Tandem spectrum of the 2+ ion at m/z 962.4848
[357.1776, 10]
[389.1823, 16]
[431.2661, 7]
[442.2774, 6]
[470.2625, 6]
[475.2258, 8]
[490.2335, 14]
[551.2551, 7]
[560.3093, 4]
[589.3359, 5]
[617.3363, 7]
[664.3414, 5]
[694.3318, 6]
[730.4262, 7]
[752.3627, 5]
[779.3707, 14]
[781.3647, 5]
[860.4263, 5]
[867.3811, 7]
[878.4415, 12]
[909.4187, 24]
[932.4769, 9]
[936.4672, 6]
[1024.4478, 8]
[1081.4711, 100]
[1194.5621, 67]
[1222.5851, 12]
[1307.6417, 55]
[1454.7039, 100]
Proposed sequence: GELGIFLIGDQSGFPW(diox)R (0.85); or other (0.15)
Modifications: dioxidation on W16 | Protein match: NAD(P)H-quinone oxidoreductase subunit H, chloroplastic (ndhH, P56753) | Location: 335-351 | Residues whose order the peaks leave open: G1-G4, G13-F14, P15-R17
Assigned peaks: 490.2335 y3, 694.3318 y5, 781.3647 y6, 909.4187 y7, 1024.4478 y8, 1081.4711 y9, 1194.5621 y10, 1307.6417 y11, 1454.7039 y12, 357.1776 b4, 470.2625 b5, 617.3363 b6, 730.4262 b7, 589.3359 a6, 389.1823 int(SGFP), 431.2661 int(LGIF)

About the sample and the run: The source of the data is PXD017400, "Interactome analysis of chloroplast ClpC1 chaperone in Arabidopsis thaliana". Sample organism: Arabidopsis thaliana. Conditions of this sample: material: rosette leaf, StrepTactin affinity eluate. Peptides were generated by digestion with trypsin. The peptides were measured on Q Exactive.